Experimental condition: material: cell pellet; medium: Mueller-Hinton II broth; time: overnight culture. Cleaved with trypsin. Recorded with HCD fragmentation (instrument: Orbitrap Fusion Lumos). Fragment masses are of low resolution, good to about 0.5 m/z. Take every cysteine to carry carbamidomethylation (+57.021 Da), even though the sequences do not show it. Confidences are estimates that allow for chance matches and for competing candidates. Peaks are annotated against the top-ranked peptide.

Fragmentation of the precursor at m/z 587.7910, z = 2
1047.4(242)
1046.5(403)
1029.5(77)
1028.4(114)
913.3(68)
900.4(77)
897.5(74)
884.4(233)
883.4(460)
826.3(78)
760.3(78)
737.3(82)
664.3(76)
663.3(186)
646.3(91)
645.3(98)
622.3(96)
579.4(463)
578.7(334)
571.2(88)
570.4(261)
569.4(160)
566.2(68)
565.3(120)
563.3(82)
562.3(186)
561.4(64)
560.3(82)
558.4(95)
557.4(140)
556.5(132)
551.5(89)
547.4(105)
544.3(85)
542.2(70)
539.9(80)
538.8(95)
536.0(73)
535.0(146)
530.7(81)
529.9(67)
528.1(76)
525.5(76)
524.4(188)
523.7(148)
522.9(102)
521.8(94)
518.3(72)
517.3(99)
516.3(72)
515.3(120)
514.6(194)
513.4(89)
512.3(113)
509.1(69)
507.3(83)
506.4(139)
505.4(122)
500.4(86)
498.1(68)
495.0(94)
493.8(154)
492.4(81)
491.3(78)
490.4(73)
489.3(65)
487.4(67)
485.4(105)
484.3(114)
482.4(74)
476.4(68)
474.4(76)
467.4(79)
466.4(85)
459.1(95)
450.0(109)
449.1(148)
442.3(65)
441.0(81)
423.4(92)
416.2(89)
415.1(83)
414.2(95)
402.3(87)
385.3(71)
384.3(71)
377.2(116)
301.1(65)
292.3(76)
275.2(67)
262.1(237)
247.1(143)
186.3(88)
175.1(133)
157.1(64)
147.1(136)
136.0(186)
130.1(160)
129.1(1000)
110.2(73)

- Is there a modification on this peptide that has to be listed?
  Modifications to report: none.

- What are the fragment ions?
  - y1, 147.1
- y2, 262.1
- y3, 377.2
- y4, 505.4
- y5, 562.3
- y6, 663.3
- y8, 883.4
- y9, 1046.5
- y9^2+, 523.7
- b2, 292.3
- b4, 512.3
- b8, 913.3
- b9, 1028.4
- y1-H2O, 129.1
- y5-H2O, 544.3
- b2-NH3, 275.2
- a4, 484.3
- precursor-H2O^2+, 578.7
- immonium Y, 136.0
- y5 isotope, 563.3
- y6 isotope, 664.3
- y8 isotope, 884.4
- y9 isotope, 1047.4

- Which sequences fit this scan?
  KYGYTGKDDK
Confidence: 0.99

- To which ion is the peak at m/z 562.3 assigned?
  The peak at m/z 562.3 belongs to y5, i.e. the last 5 residues (GKDDK), charge 1+.

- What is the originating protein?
  Glycerophosphodiester phosphodiesterase, periplasmic (glpQ, P09394), residues 195 to 204.

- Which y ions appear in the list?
  y1, y2, y3, y4, y5, y6, y8 and y9.